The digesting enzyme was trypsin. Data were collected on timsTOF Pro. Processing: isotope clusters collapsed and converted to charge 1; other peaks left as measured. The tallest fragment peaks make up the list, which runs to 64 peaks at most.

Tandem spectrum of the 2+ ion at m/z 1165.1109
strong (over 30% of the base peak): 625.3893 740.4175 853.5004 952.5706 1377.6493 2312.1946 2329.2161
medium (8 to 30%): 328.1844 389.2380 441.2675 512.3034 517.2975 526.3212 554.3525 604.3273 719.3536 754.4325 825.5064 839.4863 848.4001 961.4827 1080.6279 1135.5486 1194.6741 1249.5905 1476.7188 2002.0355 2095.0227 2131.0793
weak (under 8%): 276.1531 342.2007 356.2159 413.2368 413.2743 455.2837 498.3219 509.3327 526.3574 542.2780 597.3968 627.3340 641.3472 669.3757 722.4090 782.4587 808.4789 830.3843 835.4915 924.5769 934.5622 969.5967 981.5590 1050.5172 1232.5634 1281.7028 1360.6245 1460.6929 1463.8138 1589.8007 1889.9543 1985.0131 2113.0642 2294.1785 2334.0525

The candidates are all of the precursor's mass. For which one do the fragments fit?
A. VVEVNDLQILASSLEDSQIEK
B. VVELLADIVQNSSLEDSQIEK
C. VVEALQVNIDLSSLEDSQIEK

B; VVELLADIVQNSSLEDSQIEK. Matched b and y ions: 13 for A, 24 for B and 15 for C.

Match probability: 99%
Peak identities: 2329.2161 (p+), 853.5004 (b8+), 740.4175 (b7+), 952.5706 (b9+), 1377.6493 (y12+), 625.3893 (b6+), 1249.5905 (y11+), 554.3525 (b5+), 848.4001 (y7+), 441.2675 (b4+), 1135.5486 (y10+), 719.3536 (y6+), 1476.7188 (y13+), 961.4827 (y8+), 604.3273 (y5+), 1080.6279 (b10+), 2131.0793 (y19+), 2002.0355 (y18+), 328.1844 (b3+), 1194.6741 (b11+), 825.5064 (a8+), 389.2380 (y3+), 517.2975 (y4+), 455.2837 (internal VELL), 1281.7028 (b12+), 1360.6245 (y12-NH3+), 276.1531 (y2+), 526.3574 (a5+), 1232.5634 (y11-NH3+), 597.3968 (a6+), 413.2368 (internal LLAD), 2113.0642 (y19-H2O+), 1589.8007 (y14+), 835.4915 (b8-H2O+), 413.2743 (a4+), 356.2159 (internal ELL), 934.5622 (b9-H2O+), 924.5769 (a9+), 342.2007 (internal VEL), 1463.8138 (b14-H2O+), 1985.0131 (y18-NH3+), 722.4090 (b7-H2O+), 830.3843 (y7-H2O+)